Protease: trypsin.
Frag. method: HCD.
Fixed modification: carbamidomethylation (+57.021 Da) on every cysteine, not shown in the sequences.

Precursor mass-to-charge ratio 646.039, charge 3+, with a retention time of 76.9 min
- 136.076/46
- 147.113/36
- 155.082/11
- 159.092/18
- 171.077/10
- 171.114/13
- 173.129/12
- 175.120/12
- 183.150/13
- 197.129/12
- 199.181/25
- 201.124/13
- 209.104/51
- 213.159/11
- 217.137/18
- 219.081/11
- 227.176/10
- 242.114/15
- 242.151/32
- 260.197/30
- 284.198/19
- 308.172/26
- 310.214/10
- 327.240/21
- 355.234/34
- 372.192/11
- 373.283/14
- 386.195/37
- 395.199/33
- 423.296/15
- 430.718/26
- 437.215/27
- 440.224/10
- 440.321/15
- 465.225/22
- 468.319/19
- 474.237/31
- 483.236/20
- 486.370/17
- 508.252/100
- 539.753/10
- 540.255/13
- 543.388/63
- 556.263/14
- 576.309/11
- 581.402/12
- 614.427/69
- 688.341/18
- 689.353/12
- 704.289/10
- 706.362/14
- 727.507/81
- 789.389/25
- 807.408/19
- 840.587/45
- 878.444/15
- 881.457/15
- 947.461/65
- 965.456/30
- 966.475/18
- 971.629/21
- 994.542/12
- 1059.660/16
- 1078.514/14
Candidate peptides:
1. AHVEAPTTASMLLAGLLLK, 99%
Formula: C87H150N22O25S
Bond coverage: 16 of 18
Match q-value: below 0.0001
Precursor neutral mass: 1935.095 Da
Fragment assignments: 147.11 = y1, 171.11 = internal GL, 199.18 = internal LL-CO, 209.10 = b2, 219.08 = internal SM, 227.18 = internal LL, 242.15 = internal LAG, 260.20 = y2, 284.20 = internal GLL, 308.17 = b3, 355.23 = internal LLAG, 373.28 = y3, 395.20 = b8-H2O^2+, 430.72 = b9-H2O^2+, 437.22 = b4, 474.24 = b10-H2O^2+, 483.24 = b10^2+, 486.37 = y4, 508.25 = b5, 539.75 = b11-H2O^2+, 540.26 = b11-H2O^2+ isotope, 543.39 = y5, 614.43 = y6, 688.34 = b7-H2O, 706.36 = b7, 727.51 = y7, 789.39 = b8-H2O, 807.41 = b8, 840.59 = y8, 878.44 = b9, 947.46 = b10-H2O, 965.46 = b10, 971.63 = y9, 1078.51 = b11-H2O